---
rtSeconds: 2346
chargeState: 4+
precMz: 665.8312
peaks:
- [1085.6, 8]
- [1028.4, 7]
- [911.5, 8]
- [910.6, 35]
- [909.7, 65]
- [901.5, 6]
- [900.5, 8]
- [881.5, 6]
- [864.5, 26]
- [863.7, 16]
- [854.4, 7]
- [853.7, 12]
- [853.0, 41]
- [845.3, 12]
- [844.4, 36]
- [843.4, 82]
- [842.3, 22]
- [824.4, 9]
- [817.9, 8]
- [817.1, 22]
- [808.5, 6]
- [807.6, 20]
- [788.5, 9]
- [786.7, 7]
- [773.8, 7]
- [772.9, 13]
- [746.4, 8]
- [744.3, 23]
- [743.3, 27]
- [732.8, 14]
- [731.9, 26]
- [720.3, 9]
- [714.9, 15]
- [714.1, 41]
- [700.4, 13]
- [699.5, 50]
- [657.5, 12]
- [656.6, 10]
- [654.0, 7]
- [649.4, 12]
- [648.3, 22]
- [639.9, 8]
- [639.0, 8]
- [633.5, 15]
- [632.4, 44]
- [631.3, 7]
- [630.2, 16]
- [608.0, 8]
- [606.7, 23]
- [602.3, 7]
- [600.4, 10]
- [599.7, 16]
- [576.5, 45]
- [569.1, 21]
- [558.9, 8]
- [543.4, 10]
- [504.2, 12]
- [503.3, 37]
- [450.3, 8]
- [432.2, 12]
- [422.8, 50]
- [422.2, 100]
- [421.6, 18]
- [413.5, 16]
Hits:
* TAADAAEIVGEGLQAFC(+57.02)IPGSVAEQR (99%)
PTMs: carbamidomethylation on C17 | Formula: C113H182N32O40S | Precursor error: +1.7 ppm | Explained intensity: 46% | Protein match: GGGtGRT protein (B2M23_11425, A0AAC9W3C5) | Location: 73-98 | Protein's organism: Eubacterium limosum
Assignments: y3 432.2, y4 503.3, y5 602.3, y7 746.4, y8 843.4, y10++ 558.9, y11++ 632.4, y13++ 731.9, y14++ 788.5, y15++ 817.1, b7 630.2, b8 743.3, b9 842.3, b11 1028.4, b12 1085.6, b13++ 599.7, b15++ 699.5, b16++ 772.9, b17++ 853.0, b9-H2O 824.4, b18-H2O++ 900.5, b18++ or y17++ 909.7, y4 M+1 504.2, b7 M+1 631.3, y8 M+1 844.4

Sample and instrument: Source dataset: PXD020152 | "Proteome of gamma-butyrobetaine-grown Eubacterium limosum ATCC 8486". Taxon: Eubacterium limosum. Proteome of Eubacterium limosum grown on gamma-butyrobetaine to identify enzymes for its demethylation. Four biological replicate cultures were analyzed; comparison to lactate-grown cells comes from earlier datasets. Sample details: strain: ATCC 8486; genome: CP019962.1; material: cells; treatment: gamma-butyrobetaine as growth substrate; dose: 50 mM; medium: defined anaerobic low salt medium. Digestion of the proteins employed trypsin. The instrument used was Orbitrap Fusion. Fragments were measured at unit resolution, so match them within 0.5 m/z.